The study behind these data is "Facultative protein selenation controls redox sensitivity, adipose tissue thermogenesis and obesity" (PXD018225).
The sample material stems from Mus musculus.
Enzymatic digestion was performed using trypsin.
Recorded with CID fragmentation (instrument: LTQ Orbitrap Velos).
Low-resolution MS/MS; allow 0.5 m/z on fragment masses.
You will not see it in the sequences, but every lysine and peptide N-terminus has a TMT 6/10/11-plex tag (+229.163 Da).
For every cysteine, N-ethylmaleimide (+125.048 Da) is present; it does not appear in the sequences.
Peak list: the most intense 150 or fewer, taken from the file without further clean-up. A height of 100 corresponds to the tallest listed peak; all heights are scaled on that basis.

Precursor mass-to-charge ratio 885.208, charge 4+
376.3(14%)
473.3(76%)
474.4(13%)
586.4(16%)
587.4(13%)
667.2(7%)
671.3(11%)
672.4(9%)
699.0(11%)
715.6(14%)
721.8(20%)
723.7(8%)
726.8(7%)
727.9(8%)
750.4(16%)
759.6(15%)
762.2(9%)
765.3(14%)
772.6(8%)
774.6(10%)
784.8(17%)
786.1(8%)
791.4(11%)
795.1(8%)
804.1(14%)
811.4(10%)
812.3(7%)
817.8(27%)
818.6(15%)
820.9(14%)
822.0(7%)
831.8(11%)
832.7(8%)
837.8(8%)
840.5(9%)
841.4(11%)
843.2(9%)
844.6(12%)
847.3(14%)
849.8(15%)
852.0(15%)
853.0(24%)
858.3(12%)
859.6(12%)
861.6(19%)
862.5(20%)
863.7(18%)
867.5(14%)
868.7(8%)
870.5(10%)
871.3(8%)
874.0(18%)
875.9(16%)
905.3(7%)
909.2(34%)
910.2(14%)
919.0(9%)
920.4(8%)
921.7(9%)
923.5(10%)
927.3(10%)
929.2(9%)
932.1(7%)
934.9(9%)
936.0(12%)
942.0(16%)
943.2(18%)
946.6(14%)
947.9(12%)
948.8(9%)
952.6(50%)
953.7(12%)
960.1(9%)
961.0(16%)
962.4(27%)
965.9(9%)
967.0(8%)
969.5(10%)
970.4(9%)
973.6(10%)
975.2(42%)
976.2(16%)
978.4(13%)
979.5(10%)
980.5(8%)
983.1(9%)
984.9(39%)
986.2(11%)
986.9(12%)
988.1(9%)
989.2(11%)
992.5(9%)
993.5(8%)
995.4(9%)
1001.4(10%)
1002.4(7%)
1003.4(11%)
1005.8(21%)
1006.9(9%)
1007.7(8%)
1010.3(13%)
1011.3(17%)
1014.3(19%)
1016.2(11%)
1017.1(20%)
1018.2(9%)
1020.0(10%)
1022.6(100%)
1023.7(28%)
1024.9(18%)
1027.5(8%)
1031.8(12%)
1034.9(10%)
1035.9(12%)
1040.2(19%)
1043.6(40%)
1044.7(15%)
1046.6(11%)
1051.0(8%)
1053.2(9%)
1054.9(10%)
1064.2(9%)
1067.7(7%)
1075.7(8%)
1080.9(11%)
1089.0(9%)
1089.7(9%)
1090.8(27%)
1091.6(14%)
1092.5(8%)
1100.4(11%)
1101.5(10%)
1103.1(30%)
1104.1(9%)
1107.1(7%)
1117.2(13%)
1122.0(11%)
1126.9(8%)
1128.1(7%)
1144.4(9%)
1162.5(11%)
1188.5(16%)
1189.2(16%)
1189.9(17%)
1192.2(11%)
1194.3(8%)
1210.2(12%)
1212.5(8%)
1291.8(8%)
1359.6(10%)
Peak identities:
376.3	y1 +K
473.3	y2 +P
586.4	y3 +L
715.6	y4 +E
975.2	y15(2+)
1011.3	y16(2+) +A
1046.6	y17(2+) +A
1100.4	b7
1359.6	b10 +TSA
909.2	b15(2+)
952.6	b16(2+) +S
1103.1	b19(2+) +SLT
1210.2	b21(2+) +DV
1291.8	b22(2+) +Y
1043.6	b18-H2O(2+)
474.4	y2 iso1
Potential peptides:
* EVEPCSTTSASAADLSSLTDVYQLELPK, strong
Modifications: only the fixed ones
Formula: C148[13C]8H251N33[15N]2O55S
Calculated mass: 3536.7850 Da
Matched intensity: 19%
Cleavages seen: 14 of 27
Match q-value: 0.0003
Protein match: Multiple PDZ domain protein (Mpdz, Q8VBX6)
Species: Mus musculus
Order not shown by the fragments: E1-T7, T8-A10, D14-L15, S17-T19, D20-V21, Q23-L24